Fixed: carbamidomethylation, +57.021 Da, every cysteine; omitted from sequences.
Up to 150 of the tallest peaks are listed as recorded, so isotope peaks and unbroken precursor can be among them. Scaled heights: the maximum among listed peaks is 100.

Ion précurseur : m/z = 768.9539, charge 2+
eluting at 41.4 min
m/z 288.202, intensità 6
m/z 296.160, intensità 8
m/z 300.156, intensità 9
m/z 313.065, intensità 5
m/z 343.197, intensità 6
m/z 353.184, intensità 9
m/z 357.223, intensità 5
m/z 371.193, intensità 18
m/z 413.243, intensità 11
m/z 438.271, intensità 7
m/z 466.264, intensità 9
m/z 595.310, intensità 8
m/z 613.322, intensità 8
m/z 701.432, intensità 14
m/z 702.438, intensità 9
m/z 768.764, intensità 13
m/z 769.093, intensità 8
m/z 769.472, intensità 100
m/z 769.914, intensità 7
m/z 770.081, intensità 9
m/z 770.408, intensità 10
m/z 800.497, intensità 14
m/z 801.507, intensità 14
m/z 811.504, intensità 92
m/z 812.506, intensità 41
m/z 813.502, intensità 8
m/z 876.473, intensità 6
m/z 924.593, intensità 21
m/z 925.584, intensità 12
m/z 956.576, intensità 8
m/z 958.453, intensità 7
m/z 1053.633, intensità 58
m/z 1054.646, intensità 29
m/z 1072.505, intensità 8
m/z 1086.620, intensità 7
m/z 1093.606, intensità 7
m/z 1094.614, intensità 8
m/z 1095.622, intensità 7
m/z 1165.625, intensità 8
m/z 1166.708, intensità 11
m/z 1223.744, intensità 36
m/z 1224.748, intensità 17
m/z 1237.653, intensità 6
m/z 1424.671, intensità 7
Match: EALGIEIPALELLR
Confidence in the match: fairly confident
Runners-up: none
Monoisotopic mass: 1535.8923 Da
Explained intensity: 53%
Bonds covered: 6 of 13
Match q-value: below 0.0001
Measured neutral mass: 1535.893 Da
Order not fixed by the main ion series: E1-L3, P8-L12, L13-R14
Identified fragments:
mz,ion
288.202,y2
811.504,y7
924.593,y8
1053.633,y9
1166.708,y10
1223.744,y11
371.193,b4
613.322,b6
296.160,b3-H2O
353.184,b4-H2O
466.264,b5-H2O
595.310,b6-H2O
876.473,b9-H2O
343.197,a4
300.156,internal GIE
413.243,internal LGIE
812.506,y7+i
1224.748,y11+i

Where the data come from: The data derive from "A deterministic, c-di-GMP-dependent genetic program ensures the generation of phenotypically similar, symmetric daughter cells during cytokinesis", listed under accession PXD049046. In terms of species, the sample is from Myxococcus xanthus. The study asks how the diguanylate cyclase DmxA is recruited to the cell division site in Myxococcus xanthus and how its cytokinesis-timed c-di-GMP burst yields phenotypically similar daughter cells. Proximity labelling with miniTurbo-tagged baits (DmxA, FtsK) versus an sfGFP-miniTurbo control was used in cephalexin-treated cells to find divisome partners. Sample details: material: cells; treatment: biotin 100 µM and cephalexin 35 µg/ml; time: 4 h; medium: 1% CTT liquid medium; extract: streptavidin enrichment of biotinylated proteins, on-bead tryptic digest. Peptides were generated by digestion with trypsin. Fragmentation was carried out by HCD, with Orbitrap Exploris 480 as the instrument.